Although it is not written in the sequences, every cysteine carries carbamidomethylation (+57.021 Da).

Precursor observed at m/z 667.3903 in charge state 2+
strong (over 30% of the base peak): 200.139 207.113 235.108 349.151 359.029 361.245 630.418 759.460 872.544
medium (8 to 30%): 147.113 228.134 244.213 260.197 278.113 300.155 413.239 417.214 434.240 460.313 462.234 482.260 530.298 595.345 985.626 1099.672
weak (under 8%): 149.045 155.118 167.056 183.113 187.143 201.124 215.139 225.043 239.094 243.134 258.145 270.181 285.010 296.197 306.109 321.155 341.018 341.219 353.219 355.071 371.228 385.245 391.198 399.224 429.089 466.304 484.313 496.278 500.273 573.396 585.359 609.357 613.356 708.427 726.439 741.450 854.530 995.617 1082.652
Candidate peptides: {"AYNILEGIVTIK": "99%"}
Calculated monoisotopic mass: 1332.7653 Da
Error: +0.6 ppm
Cleavages seen: 10 of 11
Observed mass: 1332.766 Da
Order taken from the database: A1-Y2
Assignments: 147.113 y1; 183.113 internal-VT-H2O; 187.143 internal-TI-CO; 200.139 internal-NI-CO; 201.124 internal-VT; 207.113 a2; 215.139 internal-TI; 228.134 internal-NI; 235.108 b2; 243.134 internal-LE; 260.197 y2; 270.181 internal-GIV; 278.113 internal-YN; 300.155 internal-LEG; 321.155 a3; 341.219 internal-NIL; 349.151 b3; 361.245 y3; 371.228 y7-H2O²⁺; 391.198 internal-YNI; 399.224 internal-EGIV; 413.239 internal-ILEG; 434.240 a4; 460.313 y4; 462.234 b4; 484.313 y9-H2O²⁺; 573.396 y5; 630.418 y6; 741.450 y7-H2O; 759.460 y7; 854.530 y8-H2O; 872.544 y8; 985.626 y9; 1082.652 y10-NH3; 1099.672 y10

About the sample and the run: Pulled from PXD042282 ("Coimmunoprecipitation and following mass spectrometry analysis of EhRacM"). Taxon: Entamoeba histolytica HM-1:IMSS. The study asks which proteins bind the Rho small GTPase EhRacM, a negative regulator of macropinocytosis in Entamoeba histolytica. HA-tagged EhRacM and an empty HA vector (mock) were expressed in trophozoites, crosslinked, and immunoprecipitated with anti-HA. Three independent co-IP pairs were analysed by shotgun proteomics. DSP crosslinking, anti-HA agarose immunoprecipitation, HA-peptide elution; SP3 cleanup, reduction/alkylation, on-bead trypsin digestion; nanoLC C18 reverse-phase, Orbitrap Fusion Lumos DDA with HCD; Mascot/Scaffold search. Recorded for this sample: strain: HM-1:IMSS; material: trophozoites; genotype: HA-EhRacM overexpression; treatment: DSP crosslinking; medium: BIS medium; extract: anti-HA co-immunoprecipitation eluate. Proteins were digested with trypsin. MS used: Orbitrap Fusion Lumos.